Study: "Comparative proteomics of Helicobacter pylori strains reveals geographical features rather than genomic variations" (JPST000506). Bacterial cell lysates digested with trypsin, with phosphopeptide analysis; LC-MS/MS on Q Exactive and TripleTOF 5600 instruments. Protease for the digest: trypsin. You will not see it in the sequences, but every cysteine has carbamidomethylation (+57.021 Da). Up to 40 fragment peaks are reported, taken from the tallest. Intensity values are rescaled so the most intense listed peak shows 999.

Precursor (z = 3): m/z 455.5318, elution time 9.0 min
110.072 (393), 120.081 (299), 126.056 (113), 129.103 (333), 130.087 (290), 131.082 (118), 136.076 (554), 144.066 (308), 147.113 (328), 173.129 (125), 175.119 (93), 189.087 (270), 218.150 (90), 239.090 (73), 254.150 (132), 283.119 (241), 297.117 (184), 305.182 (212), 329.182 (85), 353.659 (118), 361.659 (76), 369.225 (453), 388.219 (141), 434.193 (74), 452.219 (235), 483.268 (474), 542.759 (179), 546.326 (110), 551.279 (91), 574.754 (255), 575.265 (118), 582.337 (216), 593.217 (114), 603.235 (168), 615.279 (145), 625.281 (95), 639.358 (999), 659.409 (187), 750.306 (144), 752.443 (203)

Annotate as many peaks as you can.
147.113 y1 +K, 218.150 y2 +A, 305.182 y3 +S, 452.219 y4 +M[Oxidation], 615.279 y5 +Y, 574.754 y9^2+, 625.281 y10^2+ +T, 603.235 b5, 750.306 b6 +F, 129.103 y1-18, 130.087 y1-17, 388.219 y4-64, 551.279 y5-64, 542.759 y9-64^2+, 189.087 a2, 120.081 immonium F, 136.076 immonium Y

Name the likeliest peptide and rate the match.
DTDRDFYM[Oxidation]SAK - 99%

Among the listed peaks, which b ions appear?
b5 and b6.